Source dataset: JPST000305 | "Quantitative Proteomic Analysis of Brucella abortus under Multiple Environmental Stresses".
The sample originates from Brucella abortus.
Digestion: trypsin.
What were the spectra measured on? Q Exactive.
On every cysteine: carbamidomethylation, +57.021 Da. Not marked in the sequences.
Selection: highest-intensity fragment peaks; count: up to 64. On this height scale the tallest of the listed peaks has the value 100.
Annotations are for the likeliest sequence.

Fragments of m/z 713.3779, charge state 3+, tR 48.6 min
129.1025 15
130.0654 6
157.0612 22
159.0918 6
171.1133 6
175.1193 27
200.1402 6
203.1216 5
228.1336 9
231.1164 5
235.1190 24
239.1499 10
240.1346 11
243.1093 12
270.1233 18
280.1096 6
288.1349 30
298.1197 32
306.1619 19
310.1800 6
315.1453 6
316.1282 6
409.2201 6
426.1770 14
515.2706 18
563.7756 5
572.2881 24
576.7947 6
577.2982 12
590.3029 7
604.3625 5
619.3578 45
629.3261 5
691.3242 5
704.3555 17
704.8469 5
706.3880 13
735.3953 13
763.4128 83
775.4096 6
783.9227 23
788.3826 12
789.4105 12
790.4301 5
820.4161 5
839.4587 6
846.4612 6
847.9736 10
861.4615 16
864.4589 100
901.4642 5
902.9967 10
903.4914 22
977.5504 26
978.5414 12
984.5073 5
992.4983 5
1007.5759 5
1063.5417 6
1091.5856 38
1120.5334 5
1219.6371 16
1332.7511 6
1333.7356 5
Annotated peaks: 175.12 y1 +R | 409.22 y3 +AY | 619.36 y5 +PL | 310.18 y5^2+ | 706.39 y6 +S | 763.41 y7 +G | 864.46 y8 +T | 977.55 y9 +L | 1091.59 y10 +N | 1219.64 y11 +Q | 735.40 y13^2+ +HL | 783.92 y14^2+ +P | 847.97 y15^2+ +K | 316.13 b2 +EW | 572.29 b4 +QK | 775.41 y14-NH3^2+ | 839.46 y15-NH3^2+ | 903.00 y16-H2O^2+ | 903.49 y16-NH3^2+ | 298.12 b2-H2O | 426.18 b3-H2O | 788.38 b6-H2O | 901.46 b7-H2O | 515.27 b8-H2O^2+ | 629.33 b10-NH3^2+ | 288.13 a2 | 200.14 int NL-CO | 228.13 int NL | 235.12 int PH | 243.11 int QN | 315.15 int WQ | 590.30 int PHLQN | 159.09 Imm-W
Match: EWQKPHLQNLTGSPLAYR [near certain, 99%]
Bonds covered: 13 of 17; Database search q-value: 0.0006; Organism: Brucella abortus; Order not fixed by the main ion series: E1-W2, H6-L7, P14-L15, A16-Y17